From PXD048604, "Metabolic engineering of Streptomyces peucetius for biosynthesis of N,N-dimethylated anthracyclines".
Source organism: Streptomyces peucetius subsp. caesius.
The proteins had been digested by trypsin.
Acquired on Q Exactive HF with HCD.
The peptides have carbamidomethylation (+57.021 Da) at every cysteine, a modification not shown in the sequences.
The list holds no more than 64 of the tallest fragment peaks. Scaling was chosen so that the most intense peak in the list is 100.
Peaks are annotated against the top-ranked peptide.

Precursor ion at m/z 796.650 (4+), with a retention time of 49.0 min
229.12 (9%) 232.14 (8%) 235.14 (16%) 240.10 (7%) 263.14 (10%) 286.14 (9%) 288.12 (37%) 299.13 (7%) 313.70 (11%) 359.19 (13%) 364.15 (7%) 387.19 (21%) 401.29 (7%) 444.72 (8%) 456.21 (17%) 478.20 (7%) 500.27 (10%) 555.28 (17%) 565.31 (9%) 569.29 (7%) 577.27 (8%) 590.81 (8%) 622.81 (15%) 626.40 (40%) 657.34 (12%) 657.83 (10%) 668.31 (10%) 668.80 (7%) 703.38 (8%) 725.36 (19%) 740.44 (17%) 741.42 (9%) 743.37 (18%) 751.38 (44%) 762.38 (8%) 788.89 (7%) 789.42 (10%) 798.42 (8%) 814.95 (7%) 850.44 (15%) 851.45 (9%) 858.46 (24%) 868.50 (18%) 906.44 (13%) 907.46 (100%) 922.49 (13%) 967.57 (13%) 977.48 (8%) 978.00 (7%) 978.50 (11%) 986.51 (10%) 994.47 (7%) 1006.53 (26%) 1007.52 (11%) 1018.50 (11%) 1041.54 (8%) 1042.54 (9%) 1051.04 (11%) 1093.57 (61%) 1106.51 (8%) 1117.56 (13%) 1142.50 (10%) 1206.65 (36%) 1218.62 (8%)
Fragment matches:
| m/z | ion |
|---|---|
| 313.70 | y5 2+ |
| 401.29 | y3 |
| 626.40 | y5 |
| 740.44 | y6 |
| 814.95 | y13 2+ |
| 858.46 | y14 2+ |
| 868.50 | y7 |
| 922.49 | y15 2+ |
| 967.57 | y8 |
| 1051.04 | y17 2+ |
Shortlist:
1. (+42.01)-M(+15.99)QSPLFSYAEQQSQDRYVVQNPQLLR	0.90
Formula: C139H215N39O45S; Calculated mass: 3182.5455 Da; Matched intensity: 17%; Backbone bonds with an ion: 9 of 25; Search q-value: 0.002; Order not shown by the fragments: M1-A9, E10-Q11, Q14-V18, P22-Q23, L24-R26
Likely also present: TGEVLSVGVGEGYLGR (2+, m/z 796.92): y2 232.14, b3 288.12, b4 387.19, b5 500.27, y5 565.31, y7 751.38, y8 850.44, y9 907.46, y10 1006.53, y11 1093.57, y12 1206.65